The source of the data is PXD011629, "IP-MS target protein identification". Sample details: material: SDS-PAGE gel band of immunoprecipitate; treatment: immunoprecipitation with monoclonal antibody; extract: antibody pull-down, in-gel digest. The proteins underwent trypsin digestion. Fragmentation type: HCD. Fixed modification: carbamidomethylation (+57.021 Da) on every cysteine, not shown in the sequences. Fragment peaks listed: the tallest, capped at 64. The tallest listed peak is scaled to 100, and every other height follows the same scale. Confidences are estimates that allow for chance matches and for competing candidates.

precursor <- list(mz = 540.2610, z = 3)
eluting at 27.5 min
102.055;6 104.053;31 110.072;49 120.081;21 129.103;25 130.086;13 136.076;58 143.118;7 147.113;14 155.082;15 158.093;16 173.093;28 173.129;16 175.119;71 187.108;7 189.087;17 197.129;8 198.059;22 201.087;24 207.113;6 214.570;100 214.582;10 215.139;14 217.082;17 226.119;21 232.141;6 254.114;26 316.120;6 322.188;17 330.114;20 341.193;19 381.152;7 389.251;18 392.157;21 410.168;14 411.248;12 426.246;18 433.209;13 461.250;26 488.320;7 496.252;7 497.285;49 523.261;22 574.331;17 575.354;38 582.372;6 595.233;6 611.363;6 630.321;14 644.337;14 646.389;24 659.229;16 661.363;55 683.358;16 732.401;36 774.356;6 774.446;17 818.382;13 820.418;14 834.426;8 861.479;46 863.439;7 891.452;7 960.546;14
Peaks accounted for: y1 +R = 175.119, y3 +TI = 389.251, y4 +V = 488.320, y5 +S = 575.354, y6 +A = 646.389, y7 +Q = 774.446, y8 +S = 861.479, y9 +V = 960.546, b5 = 659.229, b5²⁺ = 330.114, y1-NH3 = 158.093, b5-CH4SO = 595.233, internal-ENH = 381.152, E immonium = 102.055, M immonium = 104.053, H immonium = 110.072
What it could be:
* M(ox)MENHVSQASVTIR [0.55]
* MM(ox)ENHVSQASVTIR [0.45]
Localization is not certain.
Protein match: von Willebrand factor A domain-containing protein 8 (VWA8, A3KMH1)